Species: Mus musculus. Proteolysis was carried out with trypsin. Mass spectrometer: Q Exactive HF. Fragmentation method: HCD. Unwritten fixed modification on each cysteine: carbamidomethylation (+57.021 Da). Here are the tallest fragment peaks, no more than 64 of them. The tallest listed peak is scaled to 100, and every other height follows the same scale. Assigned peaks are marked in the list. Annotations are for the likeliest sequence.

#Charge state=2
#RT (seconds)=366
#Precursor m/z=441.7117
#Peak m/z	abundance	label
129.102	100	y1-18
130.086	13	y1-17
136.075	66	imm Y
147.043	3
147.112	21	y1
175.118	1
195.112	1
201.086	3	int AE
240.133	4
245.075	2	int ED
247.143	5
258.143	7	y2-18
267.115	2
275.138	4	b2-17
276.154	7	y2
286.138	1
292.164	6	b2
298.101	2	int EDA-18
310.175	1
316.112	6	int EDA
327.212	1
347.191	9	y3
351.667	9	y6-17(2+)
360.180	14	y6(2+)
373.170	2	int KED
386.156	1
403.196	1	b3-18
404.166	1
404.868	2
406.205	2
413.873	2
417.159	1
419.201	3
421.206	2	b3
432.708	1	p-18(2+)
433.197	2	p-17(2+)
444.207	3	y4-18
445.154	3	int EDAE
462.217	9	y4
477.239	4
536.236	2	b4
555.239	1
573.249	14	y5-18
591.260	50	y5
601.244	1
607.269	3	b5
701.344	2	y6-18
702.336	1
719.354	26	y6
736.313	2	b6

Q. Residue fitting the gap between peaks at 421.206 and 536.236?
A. The observed gap, 115.030, agrees with the residue mass of aspartate (D), 115.027.

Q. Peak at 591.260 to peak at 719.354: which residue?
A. The match is lysine (K): gap 128.094, residue mass 128.095.

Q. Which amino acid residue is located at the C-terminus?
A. Lysine [K].

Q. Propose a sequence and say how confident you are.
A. YKEDAEK
Estimated confidence: 0.90